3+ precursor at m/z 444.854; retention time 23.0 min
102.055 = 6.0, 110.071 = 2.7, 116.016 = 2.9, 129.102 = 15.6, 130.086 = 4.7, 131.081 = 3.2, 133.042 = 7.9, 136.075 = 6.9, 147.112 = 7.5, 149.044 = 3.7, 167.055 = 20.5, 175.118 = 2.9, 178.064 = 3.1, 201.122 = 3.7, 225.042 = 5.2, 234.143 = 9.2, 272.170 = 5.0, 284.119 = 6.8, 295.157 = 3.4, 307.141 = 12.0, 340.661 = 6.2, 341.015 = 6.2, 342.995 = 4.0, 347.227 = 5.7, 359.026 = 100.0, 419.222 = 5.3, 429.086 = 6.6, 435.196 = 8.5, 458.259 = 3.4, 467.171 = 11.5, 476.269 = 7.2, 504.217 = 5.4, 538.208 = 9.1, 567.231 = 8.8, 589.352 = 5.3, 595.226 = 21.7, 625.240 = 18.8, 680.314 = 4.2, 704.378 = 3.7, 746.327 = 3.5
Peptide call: YRDC[+57.0215]ISAC[+57.0215]C[+57.0215]K, probability 0.99
Modifications: carbamidomethylation on C4, carbamidomethylation on C8 and carbamidomethylation on C9 | Molecular formula: C52H85N17O18S3 | Monoisotopic mass: 1331.5421 Da | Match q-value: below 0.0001 | Taxon: Sparus aurata | Stretches of unproven order: Y1-D3
Fragment annotation:
* 147.11 = y1+
* 307.14 = y2+
* 467.17 = y3+
* 538.21 = y4+
* 625.24 = y5+
* 435.20 = b3+
* 595.23 = b4+
* 129.10 = y1-H2O+
* 130.09 = y1-NH3+
* 567.23 = a4+
* 133.04 = imm C(cam)
* 136.08 = imm Y
Probably mixed in: KGESQTDIEISK, 3+, precursor 445.56. Ions: y2+ 234.14, y3+ 347.23, y4+ 476.27, y5+ 589.35, y6+ 704.38, b7+ 746.33

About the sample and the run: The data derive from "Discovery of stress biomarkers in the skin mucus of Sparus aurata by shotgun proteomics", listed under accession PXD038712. Material from Sparus aurata was analysed. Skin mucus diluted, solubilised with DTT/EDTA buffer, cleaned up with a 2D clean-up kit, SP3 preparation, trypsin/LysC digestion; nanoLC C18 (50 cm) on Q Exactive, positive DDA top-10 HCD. Sample details: material: skin mucus; treatment: hypoxia. Digestion protease: trypsin. Tandem mass spectra were obtained on Q Exactive.